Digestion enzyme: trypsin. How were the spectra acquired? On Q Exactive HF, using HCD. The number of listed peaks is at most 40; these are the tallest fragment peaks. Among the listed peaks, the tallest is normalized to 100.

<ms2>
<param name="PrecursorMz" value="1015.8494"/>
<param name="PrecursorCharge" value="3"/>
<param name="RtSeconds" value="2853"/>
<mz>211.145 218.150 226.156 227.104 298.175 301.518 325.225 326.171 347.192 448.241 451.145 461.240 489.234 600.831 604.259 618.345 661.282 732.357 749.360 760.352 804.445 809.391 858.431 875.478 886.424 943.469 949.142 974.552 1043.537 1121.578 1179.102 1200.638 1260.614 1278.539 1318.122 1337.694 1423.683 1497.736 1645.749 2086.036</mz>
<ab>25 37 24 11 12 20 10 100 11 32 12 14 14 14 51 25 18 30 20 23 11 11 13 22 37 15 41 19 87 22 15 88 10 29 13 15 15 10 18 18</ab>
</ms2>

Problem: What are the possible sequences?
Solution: TVPIDYDGVPKVTYC(cam)HPEVASVGITEAK
Confidence in the match: 0.99

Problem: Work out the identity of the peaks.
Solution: [(211.15, "internal-PI"), (218.15, "y2"), (226.16, "internal-PK"), (227.10, "internal-PE"), (298.18, "b3"), (325.23, "internal-VPK"), (326.17, "internal-PID"), (347.19, "y3"), (448.24, "y4"), (451.15, "internal-DYDG"), (489.23, "internal-PIDY"), (600.83, "y12(2+)"), (604.26, "internal-PIDYD"), (618.35, "y6"), (661.28, "internal-PIDYDG"), (749.36, "y14(2+)"), (804.45, "y8"), (875.48, "y9"), (949.14, "y26(3+)"), (974.55, "y10"), (1043.54, "y19(2+)"), (1121.58, "y21(2+)"), (1179.10, "y22(2+)"), (1200.64, "y12"), (1260.61, "y23(2+)"), (1318.12, "y24(2+)"), (1337.69, "y13"), (1497.74, "y14"), (2086.04, "y19")]